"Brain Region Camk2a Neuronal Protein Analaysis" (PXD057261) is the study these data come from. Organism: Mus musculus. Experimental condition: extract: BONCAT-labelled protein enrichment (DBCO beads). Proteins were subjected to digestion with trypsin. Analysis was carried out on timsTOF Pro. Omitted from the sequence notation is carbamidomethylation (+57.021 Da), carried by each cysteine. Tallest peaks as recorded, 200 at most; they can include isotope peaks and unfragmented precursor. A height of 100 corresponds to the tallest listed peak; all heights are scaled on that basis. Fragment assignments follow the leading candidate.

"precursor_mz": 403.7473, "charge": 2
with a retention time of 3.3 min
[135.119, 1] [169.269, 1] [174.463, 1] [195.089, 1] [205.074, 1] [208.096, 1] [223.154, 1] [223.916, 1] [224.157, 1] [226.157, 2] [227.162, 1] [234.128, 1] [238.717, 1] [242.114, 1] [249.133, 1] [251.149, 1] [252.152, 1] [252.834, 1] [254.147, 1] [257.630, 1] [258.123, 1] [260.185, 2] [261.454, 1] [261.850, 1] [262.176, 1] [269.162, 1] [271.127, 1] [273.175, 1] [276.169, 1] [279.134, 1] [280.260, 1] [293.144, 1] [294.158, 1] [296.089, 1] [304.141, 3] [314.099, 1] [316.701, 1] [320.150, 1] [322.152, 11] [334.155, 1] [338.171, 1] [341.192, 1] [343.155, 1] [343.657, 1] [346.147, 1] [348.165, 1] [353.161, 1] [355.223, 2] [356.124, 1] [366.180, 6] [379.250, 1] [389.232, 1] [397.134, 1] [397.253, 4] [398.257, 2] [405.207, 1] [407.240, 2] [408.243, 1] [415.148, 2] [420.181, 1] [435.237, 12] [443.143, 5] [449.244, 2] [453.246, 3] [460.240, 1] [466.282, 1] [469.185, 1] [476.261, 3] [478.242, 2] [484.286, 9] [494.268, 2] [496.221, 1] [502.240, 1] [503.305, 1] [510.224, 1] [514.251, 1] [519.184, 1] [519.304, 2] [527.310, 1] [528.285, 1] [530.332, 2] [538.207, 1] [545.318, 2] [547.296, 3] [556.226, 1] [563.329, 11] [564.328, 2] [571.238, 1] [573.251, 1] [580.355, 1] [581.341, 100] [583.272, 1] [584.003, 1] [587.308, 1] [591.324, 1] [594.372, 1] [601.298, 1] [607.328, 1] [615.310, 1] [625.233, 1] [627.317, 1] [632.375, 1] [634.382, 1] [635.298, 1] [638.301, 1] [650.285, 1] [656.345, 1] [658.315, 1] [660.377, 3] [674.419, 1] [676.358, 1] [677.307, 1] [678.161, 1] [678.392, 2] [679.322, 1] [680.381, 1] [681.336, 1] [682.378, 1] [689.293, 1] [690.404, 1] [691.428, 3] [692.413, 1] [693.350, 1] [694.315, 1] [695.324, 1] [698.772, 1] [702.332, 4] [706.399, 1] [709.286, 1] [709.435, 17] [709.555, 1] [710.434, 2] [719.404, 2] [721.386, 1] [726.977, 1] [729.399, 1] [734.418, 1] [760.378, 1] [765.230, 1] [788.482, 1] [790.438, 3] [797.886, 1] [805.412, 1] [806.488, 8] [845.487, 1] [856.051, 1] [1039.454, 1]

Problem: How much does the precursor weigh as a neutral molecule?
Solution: 805.480 Da = 2 × (m/z − 1.00728).

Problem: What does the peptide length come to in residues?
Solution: Its length is 7 residues.

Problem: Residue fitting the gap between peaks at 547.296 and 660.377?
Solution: Gap: 113.081 | Match: leucine or isoleucine (L/I) | Residue mass: 113.084

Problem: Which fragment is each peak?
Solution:
* 397.253 = y3+ +HLK
* 484.286 = y4+ +S
* 581.341 = y5+ +P
* 709.435 = y6+ +K
* 355.223 = y6++
* 226.157 = b2+ +PK
* 547.296 = b5+ +PSH
* 660.377 = b6+ +L
* 466.282 = y4-H2O+
* 563.329 = y5-H2O+
* 691.428 = y6-H2O+
* 692.413 = y6-NH3+
* 519.304 = a5+
* 806.488 = parent+
* 223.154 = int(HL-CO)
* 251.149 = int(HL)
* 304.141 = int(PSH-H2O)
* 322.152 = int(PSH)
* 435.237 = int(PSHL)
* 224.157 = int(HL-CO) M+1
* 227.162 = b2+ M+1
* 252.152 = int(HL) M+1
* 398.257 = y3+ M+1
* 564.328 = y5-H2O+ M+1
* 710.434 = y6+ M+1

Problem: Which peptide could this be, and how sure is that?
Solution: PKPSHLK - 0.99

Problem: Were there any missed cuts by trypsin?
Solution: Missed sites: 0.

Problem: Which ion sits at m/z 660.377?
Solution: m/z 660.377 is b6+: the first 6 residues (PKPSHL), charge 1+.